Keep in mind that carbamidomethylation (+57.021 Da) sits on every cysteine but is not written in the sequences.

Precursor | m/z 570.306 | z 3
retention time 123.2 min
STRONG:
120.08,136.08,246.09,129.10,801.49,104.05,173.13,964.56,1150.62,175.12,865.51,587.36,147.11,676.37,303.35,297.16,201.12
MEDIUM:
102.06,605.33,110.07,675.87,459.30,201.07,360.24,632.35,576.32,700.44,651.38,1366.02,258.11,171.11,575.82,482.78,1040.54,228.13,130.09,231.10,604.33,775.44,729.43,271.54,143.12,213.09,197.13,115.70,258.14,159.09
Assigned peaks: E immonium = 102.06, M immonium = 104.05, Y immonium = 136.08, int. LG-CO = 143.12, int. LG = 171.11, int. LS-CO = 173.13, y1 = 175.12, int. LS = 201.12, int. NL = 228.13, b2 = 246.09, int. SLG = 258.14, y3 = 360.24, y4 = 459.30, y8(2+) = 482.78, y10(2+) = 575.82, y10(2+) iso1 = 576.32, y5 = 587.36, y11(2+) = 632.35, y12(2+) = 675.87, y6 = 700.44, y7 = 801.49, y8 = 964.56, y10 = 1150.62
Putative IDs:
1. MNLSLGEYTLQVGKR | 99%
Formula: C74H125N21O23S
Matched intensity: 57%
Cleavages seen: 11 of 14
Order not fixed by the main ion series: M1-N2, G6-E7, G13-K14

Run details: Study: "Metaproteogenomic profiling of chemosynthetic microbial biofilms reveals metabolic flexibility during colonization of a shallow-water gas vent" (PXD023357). Conditions of this sample: organism: microbial mat metagenome (Epsilon- and Gammaproteobacteria); material: filamentous microbial biofilm; setting: shallow-water marine gas vent, about 3 m depth; extract: total protein, Laemmli buffer and urea, in-gel trypsin digest; method: label-free nanoLC-MS/MS, C18, Q Exactive HF, data-dependent acquisition. Digestion enzyme: trypsin.